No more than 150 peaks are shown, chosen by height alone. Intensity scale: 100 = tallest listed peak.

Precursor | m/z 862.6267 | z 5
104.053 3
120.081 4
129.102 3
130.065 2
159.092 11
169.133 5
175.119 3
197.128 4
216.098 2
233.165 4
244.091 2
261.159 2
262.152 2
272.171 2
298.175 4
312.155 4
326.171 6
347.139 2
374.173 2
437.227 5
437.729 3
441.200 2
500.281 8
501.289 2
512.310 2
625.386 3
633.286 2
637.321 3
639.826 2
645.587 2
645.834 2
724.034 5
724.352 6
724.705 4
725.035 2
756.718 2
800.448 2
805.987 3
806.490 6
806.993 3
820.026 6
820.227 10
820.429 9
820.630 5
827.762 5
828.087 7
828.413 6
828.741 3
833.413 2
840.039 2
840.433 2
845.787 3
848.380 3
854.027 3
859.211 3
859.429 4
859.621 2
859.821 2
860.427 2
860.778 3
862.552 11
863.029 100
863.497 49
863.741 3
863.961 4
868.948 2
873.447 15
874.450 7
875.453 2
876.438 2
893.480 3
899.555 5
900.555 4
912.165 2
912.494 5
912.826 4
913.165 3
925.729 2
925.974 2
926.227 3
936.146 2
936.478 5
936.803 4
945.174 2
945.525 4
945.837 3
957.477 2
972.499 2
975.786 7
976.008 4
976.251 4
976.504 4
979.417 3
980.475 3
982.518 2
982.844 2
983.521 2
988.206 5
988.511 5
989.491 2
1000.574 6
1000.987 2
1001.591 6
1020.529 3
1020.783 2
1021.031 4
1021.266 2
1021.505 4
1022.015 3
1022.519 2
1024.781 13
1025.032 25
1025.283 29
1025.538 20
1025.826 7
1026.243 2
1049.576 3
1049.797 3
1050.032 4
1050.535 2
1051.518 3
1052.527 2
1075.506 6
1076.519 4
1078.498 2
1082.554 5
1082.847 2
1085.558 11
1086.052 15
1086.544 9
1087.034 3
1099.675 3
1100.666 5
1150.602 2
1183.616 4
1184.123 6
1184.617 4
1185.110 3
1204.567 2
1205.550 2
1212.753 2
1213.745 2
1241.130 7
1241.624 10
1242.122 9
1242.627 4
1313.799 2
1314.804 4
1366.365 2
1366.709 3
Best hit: SPREEGKPTVLIYGHYDVQPVDPVELWESDPFEPEVR
ID confidence: 90%
Not ruled out: none
Elemental formula: C196H290N48O62
Calculated mass: 4308.1015 Da
Error: -1.0 ppm
Matched intensity: 25%
Bond coverage: 10 of 36
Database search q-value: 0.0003
Assignments: 175.12 y1 | 500.28 y4 | 873.45 y7 | 437.23 y7++ | 1075.51 y9 | 1204.57 y10 | 1021.51 b18++ | 1085.56 b19++ | 724.03 b19+++ | 1183.62 b21++ | 1241.13 b22++ | 827.76 b22+++ | 936.15 b25+++ | 859.21 prec-NH3^5 | 298.18 internal PTV | 312.16 internal PVD | 326.17 internal PVE | 374.17 internal PFE | 441.20 internal DPVE | 637.32 internal PVDPVE | 120.08 imm. F | 159.09 imm. W | 437.73 y7++ iso1 | 501.29 y4 iso1 | 874.45 y7 iso1 | 875.45 y7 iso2 | 936.48 b25+++ iso1 | 1022.02 b18++ iso1 | 1022.52 b18++ iso2 | 1086.05 b19++ iso1 | 1086.54 b19++ iso2 | 1184.12 b21++ iso1 | 1184.62 b21++ iso2 | 1185.11 b21++ iso3 | 1241.62 b22++ iso1 | 1242.12 b22++ iso2 | 1242.63 b22++ iso3

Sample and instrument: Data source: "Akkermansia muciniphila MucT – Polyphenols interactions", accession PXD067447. The sample was obtained from Akkermansia muciniphila ATCC BAA-835. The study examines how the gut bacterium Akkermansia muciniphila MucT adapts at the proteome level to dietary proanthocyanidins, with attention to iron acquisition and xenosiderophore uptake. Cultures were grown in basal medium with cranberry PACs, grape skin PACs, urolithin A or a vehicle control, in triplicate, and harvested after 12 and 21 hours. Sample conditions: strain: MucT (ATCC BAA-835); material: cells; medium: basal medium; treatment: vehicle control; time: 12 h. Enzymatic digestion was performed using trypsin. Instrument: Orbitrap Exploris 480; fragmentation: HCD.